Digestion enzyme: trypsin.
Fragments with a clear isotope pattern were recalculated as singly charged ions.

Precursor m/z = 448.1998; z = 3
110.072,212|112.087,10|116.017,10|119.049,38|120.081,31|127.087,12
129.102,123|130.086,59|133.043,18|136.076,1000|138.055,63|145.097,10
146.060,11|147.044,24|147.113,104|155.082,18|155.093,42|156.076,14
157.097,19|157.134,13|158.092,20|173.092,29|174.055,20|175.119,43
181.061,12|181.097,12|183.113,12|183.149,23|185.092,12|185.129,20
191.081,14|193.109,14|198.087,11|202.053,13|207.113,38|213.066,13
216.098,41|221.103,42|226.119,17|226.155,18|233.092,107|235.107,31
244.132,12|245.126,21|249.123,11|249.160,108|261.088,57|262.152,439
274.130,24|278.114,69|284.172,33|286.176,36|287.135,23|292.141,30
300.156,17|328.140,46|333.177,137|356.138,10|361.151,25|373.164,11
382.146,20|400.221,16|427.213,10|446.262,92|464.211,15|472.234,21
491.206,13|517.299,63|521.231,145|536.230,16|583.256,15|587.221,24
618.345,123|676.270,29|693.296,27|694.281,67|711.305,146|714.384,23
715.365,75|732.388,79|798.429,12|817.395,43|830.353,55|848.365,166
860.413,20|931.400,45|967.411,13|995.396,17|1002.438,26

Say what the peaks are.
175.119 = y1 +R, 262.152 = y2 +S, 464.211 = y4 +SD, 521.231 = y5 +G, 711.305 = y6 +W[Trp->Kynurenin], 848.365 = y7 +H, 995.396 = y8 +M[Oxidation], 158.092 = y1-NH3, 245.126 = y2-NH3, 693.296 = y6-H2O, 694.281 = y6-NH3, 830.353 = y7-H2O, 931.400 = y8-CH4SO, 1002.438 = y9-CH4SO, 249.160 = a2, 207.113 = int. YA-CO, 235.107 = int. YA, 328.140 = int. HW[Trp->Kynurenin], 356.138 = int. AM[Oxidation]H, 382.146 = int. YAM[Oxidation], 110.072 = Imm-H, 112.087 = Imm-R-NH3, 136.076 = Imm-Y

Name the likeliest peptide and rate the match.
IYAM[Oxidation]HW[Trp->Kynurenin]GSDSR
How sure: good

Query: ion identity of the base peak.
The peak at m/z 136.076 comes from Imm-Y, that is, the immonium ion of tyrosine.

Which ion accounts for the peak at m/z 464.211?
It is y4 at m/z 464.211: the last 4 residues (SDSR), charge 1+.

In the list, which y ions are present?
y1, y2, y4, y5, y6, y7 and y8.

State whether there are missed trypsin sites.
No, none.